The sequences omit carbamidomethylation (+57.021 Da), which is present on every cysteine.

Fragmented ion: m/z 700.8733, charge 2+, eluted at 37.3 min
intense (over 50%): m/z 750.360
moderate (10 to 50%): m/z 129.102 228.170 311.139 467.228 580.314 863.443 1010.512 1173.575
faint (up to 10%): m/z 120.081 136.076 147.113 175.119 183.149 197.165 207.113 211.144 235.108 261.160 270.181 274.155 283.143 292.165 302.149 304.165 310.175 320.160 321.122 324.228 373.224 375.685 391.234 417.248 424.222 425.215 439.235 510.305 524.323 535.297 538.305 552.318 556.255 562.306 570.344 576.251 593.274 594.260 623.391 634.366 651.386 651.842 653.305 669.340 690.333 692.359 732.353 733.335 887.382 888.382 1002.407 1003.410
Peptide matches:
1. VKYFIPPSMYR | 99%
Mass error: -0.1 ppm
Bonds covered: 7 of 10
Observed mass: 1399.732 Da
Fragment annotation: 750.360 y6, 1173.575 y9, 1010.512 y8, 228.170 b2, 863.443 y7, 311.139 internal-YF, 733.335 y6-NH3, 391.234 b3, 552.318 internal-KYFI, 651.386 b5, 120.081 Imm-F, 136.076 Imm-Y, 283.143 internal-YF-CO, 653.305 y5, 623.391 a5, 538.305 b4, 175.119 y1, 424.222 internal-YFI, 439.235 internal-KYF, 373.224 b3-H2O, 732.353 y6-H2O, 375.685 y6++, 692.359 parent-NH3++, 510.305 a4, 211.144 b2-NH3, 556.255 y4, 292.165 internal-KY, 634.366 b5-NH3, 576.251 internal-PPSMY, 261.160 internal-FI

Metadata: Sample details: run type: standard. Spectra were acquired by HCD fragmentation. Sample: chemically synthesised peptides.